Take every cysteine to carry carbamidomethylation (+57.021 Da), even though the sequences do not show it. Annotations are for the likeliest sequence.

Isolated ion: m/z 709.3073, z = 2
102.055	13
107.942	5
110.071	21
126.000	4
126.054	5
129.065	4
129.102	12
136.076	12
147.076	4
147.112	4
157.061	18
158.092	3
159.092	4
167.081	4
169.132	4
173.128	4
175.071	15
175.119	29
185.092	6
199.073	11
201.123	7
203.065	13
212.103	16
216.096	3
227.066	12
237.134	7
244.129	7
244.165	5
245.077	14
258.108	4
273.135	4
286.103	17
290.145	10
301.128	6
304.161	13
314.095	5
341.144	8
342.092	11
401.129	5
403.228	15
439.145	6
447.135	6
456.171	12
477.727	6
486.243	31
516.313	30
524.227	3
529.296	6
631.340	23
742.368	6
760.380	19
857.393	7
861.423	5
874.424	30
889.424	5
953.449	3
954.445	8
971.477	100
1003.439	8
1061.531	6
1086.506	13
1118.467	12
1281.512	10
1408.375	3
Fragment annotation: 971.477 (y8), 486.243 (y8^2), 516.313 (y4), 874.424 (y7), 175.119 (y1), 631.340 (y5), 760.380 (y6), 212.103 (int PN), 403.228 (y3), 175.071 (a2), 245.077 (int ED), 203.065 (b2), 102.055 (imm. E), 304.161 (y2), 1086.506 (y9), 227.066 (int ED-H2O), 456.171 (int EDPN), 954.445 (y8-NH3), 341.144 (int PNE), 857.393 (y7-NH3), 742.368 (y6-H2O), 447.135 (b4), 477.727 (y8-NH3^2), 314.095 (b3-H2O), 158.092 (y1-NH3)
Proposed peptide: S(+27.99)SEDPNEDIVER - very low; SS(+27.99)EDPNEDIVER - very low; (+27.99)-SSEDPNEDIVER - very low
Positional isomers that this scan does not fully resolve.
Source protein: Immunoglobulin J chain (JCHAIN, P01591)
Position in protein: 47-58
Species: Homo sapiens

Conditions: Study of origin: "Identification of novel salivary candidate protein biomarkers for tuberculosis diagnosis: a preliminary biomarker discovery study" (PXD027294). Origin (species): Homo sapiens. Experimental condition: material: saliva. Peptides were generated by digestion with trypsin. Peptides were fragmented with HCD and the spectra were recorded on Q Exactive.